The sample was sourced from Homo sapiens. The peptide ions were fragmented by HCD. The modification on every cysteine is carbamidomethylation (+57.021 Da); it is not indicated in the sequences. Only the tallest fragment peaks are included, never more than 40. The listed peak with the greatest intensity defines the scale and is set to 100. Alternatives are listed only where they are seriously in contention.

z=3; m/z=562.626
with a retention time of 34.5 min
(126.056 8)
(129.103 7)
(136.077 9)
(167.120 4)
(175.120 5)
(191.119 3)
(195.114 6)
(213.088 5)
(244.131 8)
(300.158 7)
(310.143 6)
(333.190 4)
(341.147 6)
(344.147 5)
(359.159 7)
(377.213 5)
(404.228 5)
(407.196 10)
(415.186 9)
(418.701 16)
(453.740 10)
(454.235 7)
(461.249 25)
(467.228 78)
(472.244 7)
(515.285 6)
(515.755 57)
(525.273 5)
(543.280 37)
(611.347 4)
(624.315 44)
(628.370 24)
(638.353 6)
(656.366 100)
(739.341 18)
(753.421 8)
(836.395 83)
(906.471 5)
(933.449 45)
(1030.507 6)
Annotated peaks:
y1: 175.120
y3: 333.190
y4: 404.228
y5: 461.249
y6: 624.315
y7: 739.341
y8: 836.395
y8++: 418.701
y9: 933.449
y9++: 467.228
y10: 1030.507
y10++: 515.755
b2: 244.131
b3: 359.159
b4: 472.244
b5: 543.280
b6: 656.366
b7: 753.421
b7++: 377.213
b3-H2O: 341.147
b4-H2O: 454.235
b5-H2O: 525.273
b6-H2O: 638.353
a5: 515.285
a6: 628.370
PP-CO internal: 167.120
PP internal: 195.114
PD internal: 213.088
DLA internal: 300.158
PPD internal: 310.143
DDL internal: 344.147
PPPD internal: 407.196
DDLA internal: 415.186
imm(Y): 136.077
Assignment: KDDLAIPPPDYGAASR
Confidence: near certain
PTMs: none
Intensity explained: 95%
Bonds covered: 13 of 15
Precursor neutral mass: 1684.856 Da
Residues whose order the peaks leave open: K1-D2, A14-S15